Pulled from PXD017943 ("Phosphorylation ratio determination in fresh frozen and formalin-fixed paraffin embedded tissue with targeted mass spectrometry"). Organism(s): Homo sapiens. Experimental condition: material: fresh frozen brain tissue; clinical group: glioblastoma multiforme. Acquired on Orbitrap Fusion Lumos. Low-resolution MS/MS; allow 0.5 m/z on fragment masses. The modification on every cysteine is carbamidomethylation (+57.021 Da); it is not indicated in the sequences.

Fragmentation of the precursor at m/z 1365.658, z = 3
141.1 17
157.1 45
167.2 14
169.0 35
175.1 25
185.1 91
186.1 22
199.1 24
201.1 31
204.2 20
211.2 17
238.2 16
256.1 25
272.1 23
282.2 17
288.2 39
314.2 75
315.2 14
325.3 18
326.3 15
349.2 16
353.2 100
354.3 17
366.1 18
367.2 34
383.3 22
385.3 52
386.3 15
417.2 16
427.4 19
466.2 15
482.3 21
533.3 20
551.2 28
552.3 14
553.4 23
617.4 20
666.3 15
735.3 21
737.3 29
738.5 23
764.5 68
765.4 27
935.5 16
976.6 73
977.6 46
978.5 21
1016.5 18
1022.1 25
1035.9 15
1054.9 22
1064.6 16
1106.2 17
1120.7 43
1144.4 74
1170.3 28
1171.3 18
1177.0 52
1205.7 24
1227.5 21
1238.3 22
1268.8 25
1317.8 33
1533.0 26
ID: unidentified
Neutral mass: 4093.952 Da